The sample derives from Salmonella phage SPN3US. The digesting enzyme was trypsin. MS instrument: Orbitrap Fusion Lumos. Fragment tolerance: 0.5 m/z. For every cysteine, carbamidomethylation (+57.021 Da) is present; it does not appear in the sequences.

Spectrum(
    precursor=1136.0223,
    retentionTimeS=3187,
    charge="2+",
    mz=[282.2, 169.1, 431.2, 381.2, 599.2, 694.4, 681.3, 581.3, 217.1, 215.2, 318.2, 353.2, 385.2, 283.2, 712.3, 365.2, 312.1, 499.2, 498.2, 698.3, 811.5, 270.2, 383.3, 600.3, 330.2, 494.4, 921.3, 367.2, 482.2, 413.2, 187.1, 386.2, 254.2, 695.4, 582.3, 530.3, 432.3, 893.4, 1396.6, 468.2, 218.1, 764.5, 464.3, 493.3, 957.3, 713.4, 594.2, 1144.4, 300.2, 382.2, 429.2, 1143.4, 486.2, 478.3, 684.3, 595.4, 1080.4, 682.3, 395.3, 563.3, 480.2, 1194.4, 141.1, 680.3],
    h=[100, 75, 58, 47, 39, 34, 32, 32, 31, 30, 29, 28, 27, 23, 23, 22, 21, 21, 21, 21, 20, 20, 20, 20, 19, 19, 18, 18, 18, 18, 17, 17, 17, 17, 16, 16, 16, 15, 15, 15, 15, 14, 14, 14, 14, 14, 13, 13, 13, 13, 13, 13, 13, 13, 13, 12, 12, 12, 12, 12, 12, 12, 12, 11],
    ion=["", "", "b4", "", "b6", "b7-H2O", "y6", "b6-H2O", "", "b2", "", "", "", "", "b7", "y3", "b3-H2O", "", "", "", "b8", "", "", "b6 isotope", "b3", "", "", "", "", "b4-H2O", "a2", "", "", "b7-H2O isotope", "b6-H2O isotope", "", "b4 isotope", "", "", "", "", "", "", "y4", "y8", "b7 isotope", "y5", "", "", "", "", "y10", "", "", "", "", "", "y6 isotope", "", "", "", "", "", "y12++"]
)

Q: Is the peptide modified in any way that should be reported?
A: Yes. Present: oxidation on M15 and oxidation on M19.

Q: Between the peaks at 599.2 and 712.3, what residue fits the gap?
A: The spacing of 113.1 matches leucine or isoleucine (L/I), whose residue mass is 113.1.

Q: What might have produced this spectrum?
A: LTDTPAIVTTDADEM[+15.9949]STQM[+15.9949]AK
P(correct): 0.99

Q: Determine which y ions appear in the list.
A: y3, y4, y5, y6, y8, y10 and y12.

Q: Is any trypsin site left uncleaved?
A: No missed cleavages.

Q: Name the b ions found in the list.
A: b2, b3, b4, b6, b7 and b8.

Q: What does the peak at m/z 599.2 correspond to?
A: What appears at m/z 599.2 is b6, namely the first 6 residues (LTDTPA), charge 1+.